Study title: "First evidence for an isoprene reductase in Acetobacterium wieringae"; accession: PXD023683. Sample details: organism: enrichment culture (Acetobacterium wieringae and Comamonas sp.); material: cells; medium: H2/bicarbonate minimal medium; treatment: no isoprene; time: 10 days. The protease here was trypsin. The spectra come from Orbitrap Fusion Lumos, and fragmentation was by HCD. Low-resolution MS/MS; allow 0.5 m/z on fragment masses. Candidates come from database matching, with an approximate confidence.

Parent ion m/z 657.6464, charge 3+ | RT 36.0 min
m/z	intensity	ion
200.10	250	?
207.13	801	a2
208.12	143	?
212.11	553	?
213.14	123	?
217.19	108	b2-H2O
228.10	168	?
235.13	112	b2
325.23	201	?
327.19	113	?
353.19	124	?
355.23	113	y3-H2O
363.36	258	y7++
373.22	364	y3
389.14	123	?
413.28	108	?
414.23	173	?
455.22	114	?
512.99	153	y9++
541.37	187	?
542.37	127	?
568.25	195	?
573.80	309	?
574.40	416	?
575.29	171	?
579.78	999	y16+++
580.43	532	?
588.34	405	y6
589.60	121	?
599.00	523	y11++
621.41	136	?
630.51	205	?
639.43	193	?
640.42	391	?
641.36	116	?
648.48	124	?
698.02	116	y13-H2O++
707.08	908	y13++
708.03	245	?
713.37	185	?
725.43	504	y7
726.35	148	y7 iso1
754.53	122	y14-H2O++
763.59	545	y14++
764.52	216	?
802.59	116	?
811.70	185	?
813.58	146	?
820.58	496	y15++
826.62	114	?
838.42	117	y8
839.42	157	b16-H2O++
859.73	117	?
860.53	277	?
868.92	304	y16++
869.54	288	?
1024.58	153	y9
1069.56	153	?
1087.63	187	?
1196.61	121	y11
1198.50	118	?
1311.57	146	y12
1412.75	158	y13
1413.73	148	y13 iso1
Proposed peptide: SFPNLTDGDWLHGGTPEK (prob. 99%)
PTMs: none | Monoisotopic mass: 1969.9170 Da | Precursor error: +0.2 ppm | Bonds covered: 11 of 17 | Neutral mass: 1969.917 Da